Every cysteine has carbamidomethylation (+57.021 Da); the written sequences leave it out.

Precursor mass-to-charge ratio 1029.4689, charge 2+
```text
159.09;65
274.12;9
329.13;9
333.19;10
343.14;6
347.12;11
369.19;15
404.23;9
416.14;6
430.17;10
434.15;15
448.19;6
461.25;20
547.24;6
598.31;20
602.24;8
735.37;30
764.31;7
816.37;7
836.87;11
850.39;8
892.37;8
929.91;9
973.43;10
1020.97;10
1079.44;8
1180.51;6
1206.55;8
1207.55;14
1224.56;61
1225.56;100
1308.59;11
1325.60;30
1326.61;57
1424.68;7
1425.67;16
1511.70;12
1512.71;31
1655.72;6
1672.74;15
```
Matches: {"ISWCSVTPNYDHHGAWK": "99%"}
Modifications: only the fixed ones | Chemical formula: C93H128N26O26S | Theoretical neutral mass: 2056.9214 Da | Bonds covered: 10 of 16 | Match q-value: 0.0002 | Residues whose order the peaks leave open: I1-C4, P8-Y10, W16-K17
Explained peaks:
mz,ion
159.09,imm W
274.12,internal SW
333.19,y2+
347.12,internal WC
369.19,b3-H2O+
404.23,y3+
416.14,internal SWC-H2O
434.15,internal SWC
448.19,internal CSVT
461.25,y4+
547.24,b4+
598.31,y5+
735.37,y6+
764.31,internal PNYDHH
816.37,b7-H2O+
850.39,y7+
1206.55,y10-H2O+
1224.56,y10+
1325.60,y11+
1424.68,y12+
1511.70,y13+

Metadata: Biological source: Equus caballus. Ejaculates separated into seminal plasma and sperm pellet; proteins digested and analysed by Vanquish nanoLC with Orbitrap Exploris 240 in DDA mode; Sequest HT search against horse UniProt proteome, 1% FDR. Conditions of this sample: material: seminal plasma. Digestion of the proteins employed trypsin. Fragmented by HCD.